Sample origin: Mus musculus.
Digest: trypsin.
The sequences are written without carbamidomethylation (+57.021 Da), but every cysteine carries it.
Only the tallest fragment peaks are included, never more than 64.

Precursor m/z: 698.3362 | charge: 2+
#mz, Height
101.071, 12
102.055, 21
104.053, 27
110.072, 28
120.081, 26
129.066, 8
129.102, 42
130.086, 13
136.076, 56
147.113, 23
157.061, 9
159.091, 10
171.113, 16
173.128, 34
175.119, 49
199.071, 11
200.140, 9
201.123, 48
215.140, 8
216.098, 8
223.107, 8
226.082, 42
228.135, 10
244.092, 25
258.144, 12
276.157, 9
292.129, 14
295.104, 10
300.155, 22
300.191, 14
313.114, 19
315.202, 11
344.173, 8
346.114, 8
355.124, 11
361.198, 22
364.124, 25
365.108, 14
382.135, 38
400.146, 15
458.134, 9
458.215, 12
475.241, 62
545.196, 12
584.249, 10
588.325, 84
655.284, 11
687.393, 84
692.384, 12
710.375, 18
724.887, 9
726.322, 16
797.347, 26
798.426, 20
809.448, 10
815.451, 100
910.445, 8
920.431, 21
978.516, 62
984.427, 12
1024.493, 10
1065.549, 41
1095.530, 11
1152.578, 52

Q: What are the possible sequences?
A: ENSSYQVINWR
Confidence: 0.99

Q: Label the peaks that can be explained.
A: 175.12 [y1] | 361.20 [y2] | 475.24 [y3] | 588.33 [y4] | 687.39 [y5] | 815.45 [y6] | 978.52 [y7] | 1065.55 [y8] | 1152.58 [y9] | 244.09 [b2] | 344.17 [y2-NH3] | 458.22 [y3-NH3] | 798.43 [y6-NH3] | 226.08 [b2-H2O] | 313.11 [b3-H2O] | 400.15 [b4-H2O] | 102.06 [a1] | 216.10 [a2] | 200.14 [int(QV-CO)] | 228.14 [int(QV)] | 292.13 [int(YQ)] | 101.07 [immonium Q] | 136.08 [immonium Y] | 159.09 [immonium W]

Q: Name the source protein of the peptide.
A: UDP-glucuronosyltransferase 3A1 (Ugt3a1, Q3UP75), residues 69 to 79.

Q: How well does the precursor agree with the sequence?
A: The computed m/z is 698.3362; the error is therefore 0.0 ppm.

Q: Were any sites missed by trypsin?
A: Count: 0.